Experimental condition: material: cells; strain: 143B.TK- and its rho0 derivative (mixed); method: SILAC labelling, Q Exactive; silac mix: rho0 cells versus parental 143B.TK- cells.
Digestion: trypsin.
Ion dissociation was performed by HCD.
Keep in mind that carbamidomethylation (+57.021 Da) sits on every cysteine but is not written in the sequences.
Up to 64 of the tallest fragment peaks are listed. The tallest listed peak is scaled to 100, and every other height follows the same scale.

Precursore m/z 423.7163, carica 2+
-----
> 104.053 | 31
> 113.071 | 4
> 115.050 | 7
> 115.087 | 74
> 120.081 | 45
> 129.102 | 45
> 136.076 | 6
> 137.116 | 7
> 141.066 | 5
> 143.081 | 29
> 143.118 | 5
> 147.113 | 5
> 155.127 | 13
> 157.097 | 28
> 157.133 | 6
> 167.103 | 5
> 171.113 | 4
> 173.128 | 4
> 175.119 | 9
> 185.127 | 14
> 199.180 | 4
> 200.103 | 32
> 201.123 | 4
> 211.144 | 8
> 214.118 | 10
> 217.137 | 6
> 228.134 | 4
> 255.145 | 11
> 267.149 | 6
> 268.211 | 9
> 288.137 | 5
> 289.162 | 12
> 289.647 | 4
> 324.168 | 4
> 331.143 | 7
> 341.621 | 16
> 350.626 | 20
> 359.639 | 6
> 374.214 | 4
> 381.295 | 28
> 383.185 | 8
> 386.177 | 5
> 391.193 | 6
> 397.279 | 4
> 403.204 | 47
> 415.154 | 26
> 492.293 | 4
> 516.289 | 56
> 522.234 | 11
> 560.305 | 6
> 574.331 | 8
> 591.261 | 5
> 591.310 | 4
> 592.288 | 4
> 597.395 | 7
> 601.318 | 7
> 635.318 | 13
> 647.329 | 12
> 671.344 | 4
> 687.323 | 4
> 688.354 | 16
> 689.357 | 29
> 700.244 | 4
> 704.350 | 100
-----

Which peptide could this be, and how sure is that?
[Carbamyl]-VGMLNGGR - confident, 99%

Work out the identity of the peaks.
| m/z | ion |
|---|---|
| 104.053 | Imm-M |
| 115.050 | internal GG |
| 115.087 | a1 |
| 143.081 | b1 |
| 175.119 | y1 |
| 200.103 | b2 |
| 228.134 | internal LN |
| 289.162 | y3 |
| 324.168 | y6²⁺ |
| 331.143 | b3 |
| 386.177 | y4-NH3 |
| 403.204 | y4 |
| 516.289 | y5 |
| 647.329 | y6 |
| 687.323 | y7-NH3 |
| 704.350 | y7 |

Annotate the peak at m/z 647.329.
The identity of the m/z 647.329 peak is y6: the last 6 residues (MLNGGR), charge 1+.

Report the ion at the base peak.
m/z 704.350 represents y7, namely the last 7 residues (GMLNGGR), charge 1+.

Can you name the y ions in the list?
y1, y3, y4, y5, y6 and y7.